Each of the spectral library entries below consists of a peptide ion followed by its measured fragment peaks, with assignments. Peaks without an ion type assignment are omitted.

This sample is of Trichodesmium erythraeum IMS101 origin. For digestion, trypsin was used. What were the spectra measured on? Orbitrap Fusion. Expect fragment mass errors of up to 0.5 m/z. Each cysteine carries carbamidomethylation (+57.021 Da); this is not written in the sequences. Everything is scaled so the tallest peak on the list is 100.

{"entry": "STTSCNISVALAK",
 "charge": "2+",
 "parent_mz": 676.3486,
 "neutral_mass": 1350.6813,
 "peakList": [[129.1,88,"y1-H2O"],[147.1,26,"y1"],[161.1,27,"a2"],[171.0,41,"b2-H2O"],[189.1,38,"b2"],[200.2,25,"y2-H2O"],[218.1,65,"y2"],[272.1,100,"b3-H2O"],[313.2,23,"y3-H2O"],[331.1,42,"y3"],[402.2,77,"y4"],[403.2,24,"y4 M+1"],[588.3,90,"y6"],[589.3,46,"y6 M+1"],[668.2,27,"precursor-NH3^2+"],[701.4,45,"y7"],[815.4,45,"y8"],[975.5,52,"y9"],[976.4,26,"y9 M+1"],[1003.4,100,"b10-H2O"],[1004.5,44,"b10-H2O M+1"]]}
Confidence: high